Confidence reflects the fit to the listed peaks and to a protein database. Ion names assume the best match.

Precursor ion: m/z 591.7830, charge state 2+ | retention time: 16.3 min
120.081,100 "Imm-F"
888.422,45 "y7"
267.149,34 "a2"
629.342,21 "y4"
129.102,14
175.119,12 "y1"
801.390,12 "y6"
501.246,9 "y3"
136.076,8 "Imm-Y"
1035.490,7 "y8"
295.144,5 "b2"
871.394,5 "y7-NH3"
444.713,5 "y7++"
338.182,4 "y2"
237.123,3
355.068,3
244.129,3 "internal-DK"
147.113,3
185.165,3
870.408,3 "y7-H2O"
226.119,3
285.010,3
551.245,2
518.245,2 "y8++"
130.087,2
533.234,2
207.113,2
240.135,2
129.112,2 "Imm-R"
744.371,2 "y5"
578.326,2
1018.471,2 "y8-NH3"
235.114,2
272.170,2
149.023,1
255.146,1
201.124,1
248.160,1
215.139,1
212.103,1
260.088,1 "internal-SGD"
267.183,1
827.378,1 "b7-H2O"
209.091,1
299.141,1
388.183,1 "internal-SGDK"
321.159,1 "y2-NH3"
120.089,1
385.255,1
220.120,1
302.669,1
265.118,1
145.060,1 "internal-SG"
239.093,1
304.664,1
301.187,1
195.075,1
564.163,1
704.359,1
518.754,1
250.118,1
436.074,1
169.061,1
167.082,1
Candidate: FFSGDKYYR
ID confidence: 99%
Also possible: none in contention
Mods: none
Molecular formula: C57H75N13O15
Theoretical neutral mass: 1181.5506 Da
Precursor error: +0.8 ppm
Cleavages seen: 8 of 8
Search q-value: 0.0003
Organism: Homo sapiens
Neutral mass: 1181.551 Da
Residues whose order the peaks leave open: none

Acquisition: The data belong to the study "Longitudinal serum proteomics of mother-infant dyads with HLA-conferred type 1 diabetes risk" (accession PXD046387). The sample originates from Homo sapiens. Sample details: material: serum; clinical group: HLA-conferred type 1 diabetes risk; time: time of delivery. Peptides were generated by digestion with trypsin. Peptides were fragmented with HCD and the spectra were recorded on Q Exactive HF.